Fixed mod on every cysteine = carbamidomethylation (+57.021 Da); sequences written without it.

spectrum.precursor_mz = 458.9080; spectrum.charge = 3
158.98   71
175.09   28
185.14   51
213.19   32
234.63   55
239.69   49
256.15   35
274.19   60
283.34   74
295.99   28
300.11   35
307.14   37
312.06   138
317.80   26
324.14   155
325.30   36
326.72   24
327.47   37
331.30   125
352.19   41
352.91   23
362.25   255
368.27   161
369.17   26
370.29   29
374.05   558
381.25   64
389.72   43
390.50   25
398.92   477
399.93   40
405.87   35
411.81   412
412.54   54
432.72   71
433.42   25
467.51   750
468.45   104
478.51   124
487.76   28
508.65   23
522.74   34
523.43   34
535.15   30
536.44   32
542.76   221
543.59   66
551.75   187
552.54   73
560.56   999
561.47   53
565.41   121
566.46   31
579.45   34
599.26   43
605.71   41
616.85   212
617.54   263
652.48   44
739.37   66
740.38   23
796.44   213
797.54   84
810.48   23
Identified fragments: 256.15 b_2, 274.19 y_2, 312.06 y_9+++, 326.72 y_6++, 331.30 y_3, 362.25 b_6++, 370.29 y_7++, 374.05 y_10+++, 398.92 y_8++, 411.81 y_11+++, 467.51 y_9++, 560.56 y_10++, 565.41 y_5, 566.46 y_5 isotope, 579.45 b_4, 616.85 y_11++, 652.48 y_6, 739.37 y_7, 740.38 y_7 isotope, 796.44 y_8, 797.54 y_8 isotope, 810.48 b_7
Sequences that fit:
- (carb)-VIWHGSSPHGVR - 85%
- something else - 15%
Calculated monoisotopic mass: 1373.6953 Da
Precursor error: +5.0 ppm
Bond coverage: 9 of 11
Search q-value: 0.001
Protein: Collagen alpha-1(XV) chain (COL15A1, P39059)
Position in protein: 1322-1333
Neutral mass: 1373.702 Da
Stretches of unproven order: P8-H9, V11-R12

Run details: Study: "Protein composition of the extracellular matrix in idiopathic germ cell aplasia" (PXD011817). Sample: Homo sapiens. The study asks which changes in the testicular extracellular matrix accompany idiopathic germ cell aplasia in infertile men. Decellularized ECM from testis tissue of 10 men with idiopathic non-obstructive azoospermia, split into positive sperm retrieval versus germ cell aplasia, was profiled by label-free proteomics in technical triplicate. Sample conditions: material: testis decellularized extracellular matrix; clinical group: idiopathic non-obstructive azoospermia; extract: urea/thiourea/CHAPS/Zwittergent solubilized ECM proteins, tryptic FASP digest. The digest was prepared with trypsin. Measurements were performed with LTQ Orbitrap as the instrument. Fragment tolerance: 0.5 m/z.